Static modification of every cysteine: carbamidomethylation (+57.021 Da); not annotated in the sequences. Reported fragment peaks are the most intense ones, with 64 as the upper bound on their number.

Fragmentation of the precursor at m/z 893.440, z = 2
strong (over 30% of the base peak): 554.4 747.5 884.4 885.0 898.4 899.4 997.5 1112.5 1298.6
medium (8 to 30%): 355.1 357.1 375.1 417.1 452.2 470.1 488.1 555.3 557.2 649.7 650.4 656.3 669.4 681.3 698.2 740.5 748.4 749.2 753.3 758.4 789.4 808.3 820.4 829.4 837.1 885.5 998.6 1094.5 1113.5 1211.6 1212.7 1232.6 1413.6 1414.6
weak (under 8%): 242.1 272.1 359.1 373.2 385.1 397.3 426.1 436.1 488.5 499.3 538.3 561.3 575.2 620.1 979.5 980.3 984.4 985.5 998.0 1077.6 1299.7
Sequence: LGTTDSVDVGTADHNRK (prob. 0.99)
Mods: none
Formula: C72H120N24O29
Intensity explained: 65%
Bond coverage: 14 of 16
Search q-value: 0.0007
Neutral mass: 1784.865 Da
Stretches of unproven order: G10-T11, N15-R16
Peak identities:
* 272.1 = b3
* 355.1 = b4-H2O
* 373.2 = b4
* 417.1 = y3
* 470.1 = b5-H2O
* 488.1 = b5
* 499.3 = y9++
* 554.4 = y4
* 555.3 = y4 isotope
* 557.2 = b6-H2O
* 575.2 = b6
* 649.7 = y12++
* 656.3 = b7-H2O
* 669.4 = y5
* 740.5 = y6
* 789.4 = b8
* 808.3 = y15++
* 820.4 = b16++
* 837.1 = y16++
* 884.4 = precursor-H2O++
* 898.4 = y8
* 899.4 = y8 isotope
* 979.5 = y9-H2O
* 997.5 = y9
* 1094.5 = y10-H2O
* 1112.5 = y10
* 1113.5 = y10 isotope
* 1211.6 = y11
* 1212.7 = y11 isotope
* 1232.6 = b13
* 1298.6 = y12
* 1299.7 = y12 isotope
* 1413.6 = y13

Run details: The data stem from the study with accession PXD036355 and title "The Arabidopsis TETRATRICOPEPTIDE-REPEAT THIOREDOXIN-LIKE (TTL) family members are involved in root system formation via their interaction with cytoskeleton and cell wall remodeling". This one is from Arabidopsis thaliana. Conditions of this sample: material: seedlings (2-week-old); extract: anti-GFP immunoprecipitate. Digestion: trypsin. MS instrument: Orbitrap Fusion. The fragment scans are low resolution (about ±0.5 m/z).